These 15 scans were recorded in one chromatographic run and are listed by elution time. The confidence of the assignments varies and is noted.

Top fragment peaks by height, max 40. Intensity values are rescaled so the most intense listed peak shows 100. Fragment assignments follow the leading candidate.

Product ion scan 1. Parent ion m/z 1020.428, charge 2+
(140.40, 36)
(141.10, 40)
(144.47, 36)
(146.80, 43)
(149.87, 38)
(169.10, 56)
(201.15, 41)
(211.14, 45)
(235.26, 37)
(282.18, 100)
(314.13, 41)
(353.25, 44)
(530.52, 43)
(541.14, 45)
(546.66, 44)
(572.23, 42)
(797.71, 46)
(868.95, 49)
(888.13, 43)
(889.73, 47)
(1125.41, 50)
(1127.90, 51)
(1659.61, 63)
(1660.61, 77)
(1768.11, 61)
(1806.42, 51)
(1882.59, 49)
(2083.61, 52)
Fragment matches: {"a2": 141.10, "b2": 169.10, "b3": 282.18, "y11": 1125.41, "y17": 1659.61, "y17 iso1": 1660.61}
Sequences that fit: {"APLVASDSSSSGGSDSEEDDK": "low"}
Neutral mass: 2038.841 Da

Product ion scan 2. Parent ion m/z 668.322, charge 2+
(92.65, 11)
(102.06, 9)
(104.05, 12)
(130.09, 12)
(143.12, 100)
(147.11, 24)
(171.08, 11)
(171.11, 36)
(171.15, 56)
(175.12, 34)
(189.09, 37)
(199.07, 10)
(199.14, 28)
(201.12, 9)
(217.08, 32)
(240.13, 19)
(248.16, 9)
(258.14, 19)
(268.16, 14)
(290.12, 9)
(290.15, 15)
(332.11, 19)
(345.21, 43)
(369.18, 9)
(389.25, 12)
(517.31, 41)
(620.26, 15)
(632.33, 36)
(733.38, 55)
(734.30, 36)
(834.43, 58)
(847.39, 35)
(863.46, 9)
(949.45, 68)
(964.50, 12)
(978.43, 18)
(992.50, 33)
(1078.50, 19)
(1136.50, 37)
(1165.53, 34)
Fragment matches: {"E immonium": 102.06, "a2": 143.12, "b2": 171.11, "y1": 175.12, "internal-SE-CO": 189.09, "internal-SE-H2O": 199.07, "internal-LS": 201.12, "internal-SE": 217.08, "b3-H2O": 240.13, "b3": 258.14, "internal-SED": 332.11, "b4-H2O": 369.18, "y3": 389.25, "y4": 517.31, "y5": 632.33, "y6": 733.38, "y7": 834.43, "y8": 949.45, "y9": 1078.50, "y10": 1165.53}
Sequences that fit: {"GLSEDTTDQTLR": "very high"}
PTMs: none
Elemental formula: C53H90N16O24
Neutral mass: 1334.629 Da

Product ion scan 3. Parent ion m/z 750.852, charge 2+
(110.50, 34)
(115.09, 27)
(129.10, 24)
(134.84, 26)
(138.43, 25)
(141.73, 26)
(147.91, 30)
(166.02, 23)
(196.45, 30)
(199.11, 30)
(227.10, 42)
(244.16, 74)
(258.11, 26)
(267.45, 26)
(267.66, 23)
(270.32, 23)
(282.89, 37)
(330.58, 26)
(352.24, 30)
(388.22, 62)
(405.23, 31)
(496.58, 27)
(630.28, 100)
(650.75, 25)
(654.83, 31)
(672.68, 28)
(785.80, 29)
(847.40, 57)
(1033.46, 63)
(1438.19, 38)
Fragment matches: {"y1-H2O": 129.10, "y2": 244.16}
Sequences that fit: {"KWVQM(+15.99)SC(+57.02)YSAPK": "low"}
Neutral mass: 1499.689 Da

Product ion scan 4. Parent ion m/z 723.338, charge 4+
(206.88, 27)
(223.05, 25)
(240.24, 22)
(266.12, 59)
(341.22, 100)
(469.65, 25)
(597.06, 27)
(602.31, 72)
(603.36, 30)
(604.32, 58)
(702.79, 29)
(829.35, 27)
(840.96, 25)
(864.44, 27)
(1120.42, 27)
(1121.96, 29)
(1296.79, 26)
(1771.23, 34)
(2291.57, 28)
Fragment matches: {"b2": 266.12, "y3": 341.22, "y6": 602.31, "b6": 604.32, "y8": 864.44}
Sequences that fit: {"HQPAAVPEPPQKDEDEEEYVSSSPPK": "low"}
Neutral mass: 2889.323 Da

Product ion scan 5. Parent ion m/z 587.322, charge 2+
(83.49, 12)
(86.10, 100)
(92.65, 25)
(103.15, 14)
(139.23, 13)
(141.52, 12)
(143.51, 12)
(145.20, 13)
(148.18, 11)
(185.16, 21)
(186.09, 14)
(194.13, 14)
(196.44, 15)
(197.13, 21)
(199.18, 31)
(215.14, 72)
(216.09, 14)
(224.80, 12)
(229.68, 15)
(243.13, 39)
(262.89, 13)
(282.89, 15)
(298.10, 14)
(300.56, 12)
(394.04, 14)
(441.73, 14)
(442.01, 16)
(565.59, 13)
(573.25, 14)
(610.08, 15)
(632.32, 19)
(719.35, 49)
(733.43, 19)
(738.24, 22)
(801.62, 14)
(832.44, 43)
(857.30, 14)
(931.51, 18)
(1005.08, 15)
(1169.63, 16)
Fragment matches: {"L/I immonium": 86.10, "a2": 215.14, "b2": 243.13, "y5": 632.32, "y6": 719.35, "y7": 832.44, "y8": 931.51}
Sequences that fit: {"EIVLSEENIK": "high"}
PTMs: none
Elemental formula: C51H88N12O19
Neutral mass: 1172.629 Da

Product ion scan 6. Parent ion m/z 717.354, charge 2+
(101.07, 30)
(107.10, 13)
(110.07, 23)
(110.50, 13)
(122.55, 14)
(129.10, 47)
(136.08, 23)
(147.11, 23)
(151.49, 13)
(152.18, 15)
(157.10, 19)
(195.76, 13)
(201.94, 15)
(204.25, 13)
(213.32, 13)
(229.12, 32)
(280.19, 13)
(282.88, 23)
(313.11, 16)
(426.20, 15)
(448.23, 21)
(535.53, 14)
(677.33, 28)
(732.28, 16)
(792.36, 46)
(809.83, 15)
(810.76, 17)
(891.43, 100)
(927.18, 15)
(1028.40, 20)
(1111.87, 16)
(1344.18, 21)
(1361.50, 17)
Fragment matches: {"Q immonium": 101.07, "b2": 229.12, "b4-H2O": 426.20, "y3": 448.23, "y5": 677.33, "y6": 792.36, "y7": 891.43}
Sequences that fit: {"LDNTVVDQTSWR": "high"}
PTMs: none
Elemental formula: C61H96N18O22
Neutral mass: 1432.693 Da

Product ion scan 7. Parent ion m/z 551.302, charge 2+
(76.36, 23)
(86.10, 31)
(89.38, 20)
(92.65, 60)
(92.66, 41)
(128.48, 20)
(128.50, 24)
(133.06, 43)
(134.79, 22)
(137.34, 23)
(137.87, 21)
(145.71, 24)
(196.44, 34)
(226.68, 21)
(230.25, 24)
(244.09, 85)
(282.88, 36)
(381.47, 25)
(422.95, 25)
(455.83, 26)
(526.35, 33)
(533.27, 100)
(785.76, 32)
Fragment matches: {"L/I immonium": 86.10, "b2": 244.09, "y5": 533.27}
Sequences that fit: {"DQVLLPAMSK": "low"}
Neutral mass: 1100.589 Da

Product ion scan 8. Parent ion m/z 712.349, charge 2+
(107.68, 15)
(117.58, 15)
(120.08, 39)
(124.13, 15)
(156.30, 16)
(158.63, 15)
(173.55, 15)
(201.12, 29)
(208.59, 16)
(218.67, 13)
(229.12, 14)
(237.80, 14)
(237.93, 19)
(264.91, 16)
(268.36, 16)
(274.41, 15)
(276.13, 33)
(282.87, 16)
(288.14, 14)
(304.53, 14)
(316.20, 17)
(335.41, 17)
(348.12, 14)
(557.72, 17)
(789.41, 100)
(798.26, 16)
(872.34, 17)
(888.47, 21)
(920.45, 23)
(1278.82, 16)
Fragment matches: {"F immonium": 120.08, "a2": 201.12, "b2": 229.12, "y7": 789.41, "y8": 920.45}
Sequences that fit: {"EVFQMPTEVSTR": "high"}
PTMs: none
Elemental formula: C61H98N16O21S
Neutral mass: 1422.683 Da

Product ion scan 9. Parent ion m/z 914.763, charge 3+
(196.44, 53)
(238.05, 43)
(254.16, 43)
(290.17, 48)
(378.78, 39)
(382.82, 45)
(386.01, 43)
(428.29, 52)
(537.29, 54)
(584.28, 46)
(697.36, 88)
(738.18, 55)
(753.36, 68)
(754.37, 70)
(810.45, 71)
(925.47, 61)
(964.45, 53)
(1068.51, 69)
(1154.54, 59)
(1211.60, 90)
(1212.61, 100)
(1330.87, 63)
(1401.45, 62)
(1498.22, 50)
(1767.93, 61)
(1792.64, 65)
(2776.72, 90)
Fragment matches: {"b2": 254.16, "y5": 537.29, "b5": 584.28, "b6": 697.36, "y7": 753.36, "b7": 810.45, "b8": 925.47, "y10": 1068.51, "b10": 1154.54}
Sequences that fit: {"RPSQDLLDNDFTASNDSLSESTTTK": "high"}
PTMs: none
Elemental formula: C112H180N32O48
Neutral mass: 2741.267 Da

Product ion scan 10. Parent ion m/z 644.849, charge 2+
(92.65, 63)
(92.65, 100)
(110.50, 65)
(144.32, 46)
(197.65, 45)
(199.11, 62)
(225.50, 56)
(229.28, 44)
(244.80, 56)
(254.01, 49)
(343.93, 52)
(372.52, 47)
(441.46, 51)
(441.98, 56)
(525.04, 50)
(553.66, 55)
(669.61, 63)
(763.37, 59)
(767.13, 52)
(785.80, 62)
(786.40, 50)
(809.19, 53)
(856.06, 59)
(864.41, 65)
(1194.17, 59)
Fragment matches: {"b2": 199.11, "y6": 763.37, "y7": 864.41}
Sequences that fit: {"TPLLTDSSWIR": "high"}
PTMs: none
Elemental formula: C58H93N15O18
Neutral mass: 1287.683 Da

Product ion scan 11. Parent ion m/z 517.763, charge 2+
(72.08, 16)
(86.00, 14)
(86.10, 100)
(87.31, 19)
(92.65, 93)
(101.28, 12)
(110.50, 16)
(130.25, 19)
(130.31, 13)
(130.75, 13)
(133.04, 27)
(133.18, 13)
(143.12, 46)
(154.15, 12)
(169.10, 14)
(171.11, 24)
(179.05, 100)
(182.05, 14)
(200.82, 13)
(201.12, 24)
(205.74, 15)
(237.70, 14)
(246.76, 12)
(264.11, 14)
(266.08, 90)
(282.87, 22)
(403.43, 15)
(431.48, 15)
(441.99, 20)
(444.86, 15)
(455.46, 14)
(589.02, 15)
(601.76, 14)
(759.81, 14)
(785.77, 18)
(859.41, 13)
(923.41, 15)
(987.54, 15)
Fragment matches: {"V immonium": 72.08, "L/I immonium": 86.10, "C(cam) immonium": 133.04, "a2": 143.12, "b2": 171.11, "y1": 179.05, "y2": 266.08}
Sequences that fit: {"GIISLEGVSC(+57.02)": "high"}
PTMs: carbamidomethylation on C10
Elemental formula: C43H75N11O16S
Neutral mass: 1033.511 Da

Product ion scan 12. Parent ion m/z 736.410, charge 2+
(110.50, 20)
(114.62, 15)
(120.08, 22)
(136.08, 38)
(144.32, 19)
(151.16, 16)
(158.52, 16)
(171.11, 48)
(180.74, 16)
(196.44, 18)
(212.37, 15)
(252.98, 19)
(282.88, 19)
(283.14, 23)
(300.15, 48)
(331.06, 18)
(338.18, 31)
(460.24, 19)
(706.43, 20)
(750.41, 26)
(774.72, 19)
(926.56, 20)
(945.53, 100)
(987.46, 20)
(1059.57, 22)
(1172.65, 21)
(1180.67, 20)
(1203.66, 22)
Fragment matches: {"F immonium": 120.08, "b2": 171.11, "b3": 300.15, "y9": 945.53, "y10": 1059.57, "y11": 1172.65}
Sequences that fit: {"VAELNPGLAFVDVK": "high"}
PTMs: none
Elemental formula: C68H110N16O20
Neutral mass: 1470.805 Da

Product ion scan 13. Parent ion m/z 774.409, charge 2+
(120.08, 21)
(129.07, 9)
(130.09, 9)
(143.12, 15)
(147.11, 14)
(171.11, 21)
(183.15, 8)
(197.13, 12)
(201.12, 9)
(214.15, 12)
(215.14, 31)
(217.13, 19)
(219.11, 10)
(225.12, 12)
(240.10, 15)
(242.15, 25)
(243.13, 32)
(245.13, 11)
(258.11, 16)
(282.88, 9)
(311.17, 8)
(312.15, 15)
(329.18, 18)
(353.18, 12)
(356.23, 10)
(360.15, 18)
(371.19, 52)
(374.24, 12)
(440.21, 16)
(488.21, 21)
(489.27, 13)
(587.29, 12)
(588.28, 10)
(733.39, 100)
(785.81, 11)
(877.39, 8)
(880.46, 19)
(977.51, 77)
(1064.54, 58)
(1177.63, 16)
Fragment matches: {"F immonium": 120.08, "y1-NH3": 130.09, "y1": 147.11, "internal-LS": 201.12, "internal-QL-CO": 214.15, "a2": 215.14, "internal-PF-CO": 217.13, "b2-H2O": 225.12, "internal-EQ-H2O": 240.10, "internal-QL": 242.15, "b2": 243.13, "internal-PF": 245.13, "internal-EQ": 258.11, "internal-QLS-H2O": 311.17, "internal-QLS": 329.18, "b3-H2O": 353.18, "y3-H2O": 356.23, "internal-PFD": 360.15, "b3": 371.19, "y3": 374.24, "internal-PFDQ": 488.21, "y4": 489.27, "y6": 733.39, "y7": 880.46, "y8": 977.51, "y9": 1064.54, "y10": 1177.63}
Sequences that fit: {"IEQLSPFPFDQVK": "very high"}
PTMs: none
Elemental formula: C73H110N16O21
Neutral mass: 1546.803 Da

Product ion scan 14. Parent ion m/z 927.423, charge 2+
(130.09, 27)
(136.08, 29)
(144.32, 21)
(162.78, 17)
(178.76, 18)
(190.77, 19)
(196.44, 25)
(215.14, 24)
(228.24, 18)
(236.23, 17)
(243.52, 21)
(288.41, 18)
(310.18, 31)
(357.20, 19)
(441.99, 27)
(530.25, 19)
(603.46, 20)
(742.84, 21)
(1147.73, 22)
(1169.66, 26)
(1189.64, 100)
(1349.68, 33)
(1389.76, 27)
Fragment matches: {"y1-NH3": 130.09, "Y immonium": 136.08, "y2": 310.18, "y10": 1189.64, "y11": 1349.68}
Sequences that fit: {"AASC(+57.02)DC(+57.02)PQELIADLYK": "low"}
Neutral mass: 1852.831 Da

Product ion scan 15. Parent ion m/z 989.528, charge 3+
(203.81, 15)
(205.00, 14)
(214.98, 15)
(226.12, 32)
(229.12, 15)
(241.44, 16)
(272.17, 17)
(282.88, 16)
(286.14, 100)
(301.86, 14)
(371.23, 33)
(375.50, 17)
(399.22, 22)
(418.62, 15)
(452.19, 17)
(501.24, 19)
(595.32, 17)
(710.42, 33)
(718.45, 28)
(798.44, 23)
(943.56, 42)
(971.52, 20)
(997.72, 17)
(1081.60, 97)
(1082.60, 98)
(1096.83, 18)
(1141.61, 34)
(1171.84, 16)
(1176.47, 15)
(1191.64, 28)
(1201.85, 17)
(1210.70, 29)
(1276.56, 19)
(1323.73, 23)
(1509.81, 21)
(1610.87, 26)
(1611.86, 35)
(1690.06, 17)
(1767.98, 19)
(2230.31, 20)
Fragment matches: {"y2": 272.17, "b3": 286.14, "a4": 371.23, "b4": 399.22, "y8": 798.44, "y11": 1081.60, "y11 iso1": 1082.60, "y22++": 1191.64, "y13": 1323.73, "y14": 1509.81, "y15": 1610.87, "y15 iso1": 1611.86}
Sequences that fit: {"LGDLWTLDIDTLTWNKPSVSGTAPLPR": "high"}
PTMs: none
Elemental formula: C135H212N34O41
Neutral mass: 2965.562 Da

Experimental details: The sample originates from Sparus aurata. Sample details: material: skin mucus; treatment: hypoxia. Peptides were produced with trypsin as the protease. Spectrometer: Q Exactive.